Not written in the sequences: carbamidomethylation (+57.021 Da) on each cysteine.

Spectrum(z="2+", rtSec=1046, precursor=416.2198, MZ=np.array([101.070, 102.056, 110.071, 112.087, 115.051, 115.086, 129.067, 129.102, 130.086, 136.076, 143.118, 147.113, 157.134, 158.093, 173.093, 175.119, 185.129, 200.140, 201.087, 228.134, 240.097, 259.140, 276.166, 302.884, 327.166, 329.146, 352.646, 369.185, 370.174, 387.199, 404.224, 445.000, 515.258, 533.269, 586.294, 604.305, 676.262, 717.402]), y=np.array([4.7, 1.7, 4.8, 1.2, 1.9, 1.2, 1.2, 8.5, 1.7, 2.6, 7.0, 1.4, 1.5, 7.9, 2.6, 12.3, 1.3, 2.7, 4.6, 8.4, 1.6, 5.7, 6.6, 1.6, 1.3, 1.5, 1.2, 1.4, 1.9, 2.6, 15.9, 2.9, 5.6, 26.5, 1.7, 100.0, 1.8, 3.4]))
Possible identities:
1. GGIAEQTR 0.99
PTMs: none
Chemical formula: C33H58N12O13
Monoisotopic mass: 830.4246 Da
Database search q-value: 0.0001
Residues whose order the peaks leave open: none
Identified fragments: y1 at 175.12; y2 at 276.17; y3 at 404.22; y4 at 533.27; y5 at 604.31; y6 at 717.40; b2 at 115.05; b3 at 228.13; y1-17 at 158.09; y2-17 at 259.14; y3-17 at 387.20; y4-18 at 515.26; y5-18 at 586.29; a3 at 200.14; internal IA-28 at 157.13; internal AE-28 at 173.09; internal IA at 185.13; internal AE at 201.09; internal AEQ at 329.15; Imm-Q at 101.07; Imm-E at 102.06; Imm-R-17 at 112.09

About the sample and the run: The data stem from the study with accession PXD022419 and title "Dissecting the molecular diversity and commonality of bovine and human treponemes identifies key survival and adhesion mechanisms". Conditions of this sample: material: cell pellet. The digestion used trypsin. The data come from Q Exactive.